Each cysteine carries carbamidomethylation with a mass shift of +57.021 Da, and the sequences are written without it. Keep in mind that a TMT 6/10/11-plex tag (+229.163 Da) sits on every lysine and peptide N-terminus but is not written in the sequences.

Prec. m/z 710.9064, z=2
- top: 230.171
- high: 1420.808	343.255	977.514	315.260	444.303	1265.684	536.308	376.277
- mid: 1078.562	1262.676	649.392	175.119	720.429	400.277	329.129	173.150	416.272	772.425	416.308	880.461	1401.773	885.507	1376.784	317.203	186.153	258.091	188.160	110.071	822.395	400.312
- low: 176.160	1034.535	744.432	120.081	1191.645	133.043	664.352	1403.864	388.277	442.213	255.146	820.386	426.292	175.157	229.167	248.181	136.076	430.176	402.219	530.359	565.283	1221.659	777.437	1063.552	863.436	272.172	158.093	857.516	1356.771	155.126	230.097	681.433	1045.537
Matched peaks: 133.043 (immonium C(cam)), 230.097 (internal PC-CO), 230.171 (intact tag), 258.091 (internal PC), 315.260 (a1), 329.129 (internal PCA), 343.255 (b1), 376.277 (y1), 416.308 (a2), 426.292 (b2-H2O), 430.176 (internal TPCA), 442.213 (internal PCAL), 444.303 (b2), 536.308 (y2), 649.392 (y3), 720.429 (y4), 744.432 (a5), 772.425 (b5), 857.516 (a6), 863.436 (y5-NH3), 880.461 (y5), 885.507 (b6), 977.514 (y6), 1045.537 (b7), 1078.562 (y7), 1420.808 (precursor)
Sequences that fit:
1) ITPCALCK [almost certain]
Modified residues: only the fixed ones; Elemental formula: C56[13C]8H111N13[15N]2O16S2; Precursor error: -0.1 ppm; Bond coverage: 7 of 7; From protein: Zinc finger MYM-type protein 4 (ZMYM4, Q5VZL5); Species: Homo sapiens; Neutral mass: 1419.798 Da

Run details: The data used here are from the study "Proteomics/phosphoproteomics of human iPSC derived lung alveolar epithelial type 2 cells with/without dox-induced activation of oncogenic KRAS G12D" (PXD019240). Sample source (organism): Homo sapiens. Sample details: strain: iPSC line with NKX2-1 GFP and SFTPC tdTomato reporters; material: iPSC-derived alveolar epithelial type 2 cells; genotype: doxycycline-inducible KRAS G12D in AAVS1; extract: whole proteome; tmt mix: doxycycline vs vehicle. Proteolysis: trypsin. The mass spectrometer was Q Exactive HF-X. Note that fragments of known charge are reported as if singly charged.